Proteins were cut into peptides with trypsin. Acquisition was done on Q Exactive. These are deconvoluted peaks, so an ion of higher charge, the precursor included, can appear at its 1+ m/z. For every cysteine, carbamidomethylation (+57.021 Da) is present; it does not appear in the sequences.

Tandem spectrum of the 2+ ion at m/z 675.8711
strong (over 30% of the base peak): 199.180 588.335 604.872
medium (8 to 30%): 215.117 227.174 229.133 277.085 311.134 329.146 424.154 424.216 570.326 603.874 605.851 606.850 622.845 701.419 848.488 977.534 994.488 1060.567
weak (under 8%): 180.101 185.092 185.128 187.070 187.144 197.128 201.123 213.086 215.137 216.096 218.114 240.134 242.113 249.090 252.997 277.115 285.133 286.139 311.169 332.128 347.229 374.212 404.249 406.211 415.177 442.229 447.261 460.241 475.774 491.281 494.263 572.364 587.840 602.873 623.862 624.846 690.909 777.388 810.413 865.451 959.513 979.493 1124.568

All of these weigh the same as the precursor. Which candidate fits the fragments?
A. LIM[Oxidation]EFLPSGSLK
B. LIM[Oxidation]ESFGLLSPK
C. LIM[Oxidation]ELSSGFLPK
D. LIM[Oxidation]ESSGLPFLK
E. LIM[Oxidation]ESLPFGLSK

The answer is LIM[Oxidation]EFLPSGSLK, option A. b and y ions matched to peaks: 10 for A, 5 for B, 6 for C, 5 for D and 7 for E.

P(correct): 99%
Assigned peaks:
m/z 199.180: a2
m/z 227.174: b2
m/z 242.113: internal PSG
m/z 329.146: internal PSGS
m/z 347.229: y3
m/z 374.212: b3
m/z 404.249: y4
m/z 424.154: internal M[Oxidation]EF
m/z 442.229: internal PSGSL
m/z 491.281: y5
m/z 570.326: y6-H2O
m/z 588.335: y6
m/z 701.419: y7
m/z 848.488: y8
m/z 959.513: y9-H2O
m/z 977.534: y9
m/z 1060.567: y10-CH4SO
m/z 1124.568: y10